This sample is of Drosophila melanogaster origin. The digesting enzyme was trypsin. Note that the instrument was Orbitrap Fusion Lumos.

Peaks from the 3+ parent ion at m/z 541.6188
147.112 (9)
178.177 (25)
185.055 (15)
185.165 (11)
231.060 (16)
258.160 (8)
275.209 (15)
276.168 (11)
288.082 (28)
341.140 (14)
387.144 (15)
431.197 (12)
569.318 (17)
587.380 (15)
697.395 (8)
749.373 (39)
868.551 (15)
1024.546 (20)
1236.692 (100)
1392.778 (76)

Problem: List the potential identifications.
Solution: DN[Deamidated]GVVLFKPFDDKK
Assignment confidence: 95%

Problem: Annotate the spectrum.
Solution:
y1 147.112
y2 275.209
y6 749.373
y8 1024.546
y9^2+ 569.318
y10 1236.692
y12 1392.778
b2 231.060
b3 288.082
b4 387.144
int. FK 276.168

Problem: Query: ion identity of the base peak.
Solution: mz=1236.692; ion=y10; description=the last 10 residues (VLFKPFDDKK), charge 1+